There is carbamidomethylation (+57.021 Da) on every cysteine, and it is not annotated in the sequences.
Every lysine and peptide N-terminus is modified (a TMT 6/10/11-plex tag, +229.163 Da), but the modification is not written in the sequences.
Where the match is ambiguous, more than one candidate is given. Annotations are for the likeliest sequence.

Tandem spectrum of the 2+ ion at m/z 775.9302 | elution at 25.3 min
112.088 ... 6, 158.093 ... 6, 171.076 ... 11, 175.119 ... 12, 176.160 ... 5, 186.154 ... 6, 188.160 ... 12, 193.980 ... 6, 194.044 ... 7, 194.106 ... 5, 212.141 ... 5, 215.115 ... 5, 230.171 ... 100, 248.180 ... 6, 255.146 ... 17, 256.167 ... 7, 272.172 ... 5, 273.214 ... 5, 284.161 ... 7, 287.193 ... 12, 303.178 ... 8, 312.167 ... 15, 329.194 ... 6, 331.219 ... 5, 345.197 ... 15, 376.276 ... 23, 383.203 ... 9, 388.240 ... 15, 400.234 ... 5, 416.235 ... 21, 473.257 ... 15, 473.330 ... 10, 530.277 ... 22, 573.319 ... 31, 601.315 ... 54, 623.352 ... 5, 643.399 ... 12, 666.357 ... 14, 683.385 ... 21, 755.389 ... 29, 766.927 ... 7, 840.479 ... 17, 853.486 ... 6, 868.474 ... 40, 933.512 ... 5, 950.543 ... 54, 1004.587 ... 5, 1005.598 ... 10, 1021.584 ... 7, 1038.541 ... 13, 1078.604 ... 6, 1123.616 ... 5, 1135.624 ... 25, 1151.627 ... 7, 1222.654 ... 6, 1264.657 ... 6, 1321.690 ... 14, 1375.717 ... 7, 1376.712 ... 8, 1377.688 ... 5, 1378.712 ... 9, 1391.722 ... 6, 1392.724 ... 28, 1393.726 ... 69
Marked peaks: 175.119 -> y_1+ +R | 272.172 -> y_2+ +P | 329.194 -> y_3+ +G | 400.234 -> y_4+ +A | 683.385 -> y_7+ +P[Oxidation]GI | 853.486 -> y_9+ +GL | 950.543 -> y_10+ +P | 1021.584 -> y_11+ +A | 1078.604 -> y_12+ +G | 1135.624 -> y_13+ +G | 1264.657 -> y_14+ +E | 287.193 -> b_1+ +G | 416.235 -> b_2+ +E | 473.257 -> b_3+ +G | 530.277 -> b_4+ +G | 601.315 -> b_5+ +A | 755.389 -> b_7+ +PG | 868.474 -> b_8+ +L | 1038.541 -> b_10+ +P[Oxidation]G | 1151.627 -> b_11+ +I | 1222.654 -> b_12+ +A | 158.093 -> y_1-NH3+ | 255.146 -> y_2-NH3+ | 312.167 -> y_3-NH3+ | 383.203 -> y_4-NH3+ | 666.357 -> y_7-NH3+ | 933.512 -> y_10-NH3+ | 388.240 -> a_2+ | 573.319 -> a_5+ | 840.479 -> a_8+ | 766.927 -> prec-H2O++ | 171.076 -> internal-P[Oxidation]G | 284.161 -> internal-GLP[Oxidation] | 112.088 -> Imm-R-NH3 | 230.171 -> tag ion
Leading candidate: GEGGAPGLP[Oxidation]GIAGPR
Certainty: likely, 75%
Not ruled out: none
Precursor neutral mass: 1549.846 Da

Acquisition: The sample material stems from Homo sapiens. Conditions of this sample: run type: fraction series; material: synovial tissue; mixed groups: rheumatoid arthritis pools and osteoarthritis pools; extract: high pH reversed-phase peptide fraction. Proteolysis: trypsin. Run on Q Exactive, fragmented with HCD.